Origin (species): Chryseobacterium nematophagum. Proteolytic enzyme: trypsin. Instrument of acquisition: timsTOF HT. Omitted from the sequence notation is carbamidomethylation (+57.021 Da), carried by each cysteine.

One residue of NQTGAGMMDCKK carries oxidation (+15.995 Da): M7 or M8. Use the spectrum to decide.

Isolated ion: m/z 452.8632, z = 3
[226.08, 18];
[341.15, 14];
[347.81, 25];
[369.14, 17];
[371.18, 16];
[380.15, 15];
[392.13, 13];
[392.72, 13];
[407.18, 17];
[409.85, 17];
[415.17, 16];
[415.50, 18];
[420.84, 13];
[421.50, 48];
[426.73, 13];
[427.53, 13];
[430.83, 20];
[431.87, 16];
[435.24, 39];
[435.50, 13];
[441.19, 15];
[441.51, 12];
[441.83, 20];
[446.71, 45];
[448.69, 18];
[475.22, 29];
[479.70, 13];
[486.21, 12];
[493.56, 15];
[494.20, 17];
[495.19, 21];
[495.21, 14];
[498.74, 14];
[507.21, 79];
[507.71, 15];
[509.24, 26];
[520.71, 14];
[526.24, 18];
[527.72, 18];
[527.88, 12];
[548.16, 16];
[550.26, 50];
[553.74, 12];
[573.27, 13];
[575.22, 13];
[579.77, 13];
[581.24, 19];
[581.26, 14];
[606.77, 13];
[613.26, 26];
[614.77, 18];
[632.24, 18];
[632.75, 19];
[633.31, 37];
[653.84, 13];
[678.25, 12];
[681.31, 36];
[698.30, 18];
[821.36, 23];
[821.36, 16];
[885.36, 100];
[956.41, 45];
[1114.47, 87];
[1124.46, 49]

y(5)++ at 341.15 and y(5) at 681.31 can be explained by M7 but not by M8. NQTGAGM[Oxidation]MDCKK, with M7 as the site.

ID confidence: 98%
Peak labels:
b(2)-NH3	226.08
y(5)++	341.15
y(3)	435.24
y(9)++	507.21
y(4)	550.26
y(11)-NH3++	613.26
y(5)	681.31
y(7)-CH4SO	821.36
y(7)	885.36
y(8)	956.41
y(10)	1114.47